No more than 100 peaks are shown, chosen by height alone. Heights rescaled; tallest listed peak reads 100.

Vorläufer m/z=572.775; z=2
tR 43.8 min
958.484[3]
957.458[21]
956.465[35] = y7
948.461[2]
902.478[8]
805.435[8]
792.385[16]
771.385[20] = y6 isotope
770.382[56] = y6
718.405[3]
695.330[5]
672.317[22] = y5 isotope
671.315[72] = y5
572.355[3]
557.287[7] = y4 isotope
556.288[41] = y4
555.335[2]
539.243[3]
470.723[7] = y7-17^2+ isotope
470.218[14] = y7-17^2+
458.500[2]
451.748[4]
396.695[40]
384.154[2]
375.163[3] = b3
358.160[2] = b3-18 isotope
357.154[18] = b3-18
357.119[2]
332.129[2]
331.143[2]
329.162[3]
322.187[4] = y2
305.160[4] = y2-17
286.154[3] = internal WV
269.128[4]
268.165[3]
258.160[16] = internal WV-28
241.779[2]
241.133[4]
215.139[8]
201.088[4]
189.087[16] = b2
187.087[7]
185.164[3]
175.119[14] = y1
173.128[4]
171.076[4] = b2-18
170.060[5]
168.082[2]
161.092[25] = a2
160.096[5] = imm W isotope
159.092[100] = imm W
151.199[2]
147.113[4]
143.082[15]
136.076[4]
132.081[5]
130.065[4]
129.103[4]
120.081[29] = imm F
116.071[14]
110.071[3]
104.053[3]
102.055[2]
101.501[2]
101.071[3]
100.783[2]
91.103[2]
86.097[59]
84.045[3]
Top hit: STWVDSFFR
How sure: near certain, 99%
Chemical formula: C54H73N13O15 | Theoretical neutral mass: 1143.5349 Da | From protein: E3 UFM1-protein ligase 1 (UFL1, O94874) | Taxon: Homo sapiens

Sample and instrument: The sample under study is from Homo sapiens. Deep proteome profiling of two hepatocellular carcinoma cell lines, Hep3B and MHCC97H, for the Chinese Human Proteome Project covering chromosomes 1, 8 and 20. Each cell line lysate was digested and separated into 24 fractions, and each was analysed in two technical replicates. Conditions of this sample: run type: fraction series; strain: Hep3B; material: cells; health: hepatocellular carcinoma; method: Q Exactive, data-dependent LC-MS/MS; fraction: fraction 16. Dissociation method: HCD.